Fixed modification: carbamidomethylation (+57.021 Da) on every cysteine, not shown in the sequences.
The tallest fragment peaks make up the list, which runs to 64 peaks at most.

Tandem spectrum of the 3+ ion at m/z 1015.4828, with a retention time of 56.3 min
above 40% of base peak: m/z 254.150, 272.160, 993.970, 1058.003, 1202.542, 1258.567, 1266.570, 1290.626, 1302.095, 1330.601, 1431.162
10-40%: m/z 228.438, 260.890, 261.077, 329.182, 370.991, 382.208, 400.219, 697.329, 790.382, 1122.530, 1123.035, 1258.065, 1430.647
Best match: AISLGAQCEGAPGVRGDDGPQAFYAAYFR
ID confidence: very likely, 90%
Formula: C134H198N38O42S
Calculated monoisotopic mass: 3043.4247 Da
Precursor error: +0.6 ppm
Cleavages seen: 11 of 28
Protein: Glyoxalase family protein (CCNA_01038, A0A0H3C765)
Protein positions: 86-114
Protein's organism: Caulobacter vibrioides
Peak identities:
254.150  b3-H2O
272.160  b3
329.182  SLGA internal
790.382  y6
993.970  y18²⁺
1058.003  y20²⁺
1122.530  y21²⁺
1123.035  y21²⁺+i
1202.542  y22²⁺
1258.065  y23-NH3²⁺
1258.567  y23-NH3²⁺+i
1266.570  y23²⁺
1290.626  y11
1302.095  y24²⁺
1330.601  y25²⁺
1430.647  y27²⁺

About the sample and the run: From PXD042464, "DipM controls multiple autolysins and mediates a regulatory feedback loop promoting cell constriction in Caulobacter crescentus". The origin of the sample is Caulobacter vibrioides. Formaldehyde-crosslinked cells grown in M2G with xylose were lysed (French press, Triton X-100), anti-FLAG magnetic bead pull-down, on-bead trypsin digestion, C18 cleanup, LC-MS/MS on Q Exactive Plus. Sample details: strain: NA1000 derivative; material: cells; extract: anti-FLAG co-immunoprecipitation after formaldehyde crosslinking. The proteins were cleaved with trypsin. Setup: Q Exactive Plus, HCD.